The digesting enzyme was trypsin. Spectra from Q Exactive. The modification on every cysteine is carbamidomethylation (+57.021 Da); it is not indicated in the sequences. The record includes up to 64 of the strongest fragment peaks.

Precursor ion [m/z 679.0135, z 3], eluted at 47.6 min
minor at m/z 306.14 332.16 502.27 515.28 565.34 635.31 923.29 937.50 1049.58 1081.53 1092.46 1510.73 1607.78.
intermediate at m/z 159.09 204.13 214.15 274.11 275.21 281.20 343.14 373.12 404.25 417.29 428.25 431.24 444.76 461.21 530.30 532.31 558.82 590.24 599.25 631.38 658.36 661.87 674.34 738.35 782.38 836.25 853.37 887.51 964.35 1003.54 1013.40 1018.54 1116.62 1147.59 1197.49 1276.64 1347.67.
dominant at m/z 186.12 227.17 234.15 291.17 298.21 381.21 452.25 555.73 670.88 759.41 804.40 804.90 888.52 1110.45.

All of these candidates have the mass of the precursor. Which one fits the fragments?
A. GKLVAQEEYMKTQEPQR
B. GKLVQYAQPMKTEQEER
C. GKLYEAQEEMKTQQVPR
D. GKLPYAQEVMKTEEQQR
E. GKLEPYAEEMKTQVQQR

The answer is E.

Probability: 99%
Marked peaks:
- 759.41: b7
- 804.90: y13 2+ isotope
- 804.40: y13 2+
- 186.12: b2
- 887.51: y7
- 281.20: b3-H2O
- 1018.54: y8
- 1276.64: b11
- 1147.59: y9
- 658.36: y5
- 530.30: y4
- 1347.67: y11
- 590.24: int(PYAEE)
- 461.21: int(EPYA)
- 431.24: y3
- 428.25: b4
- 674.34: y11 2+
- 1510.73: y12
- 1607.78: y13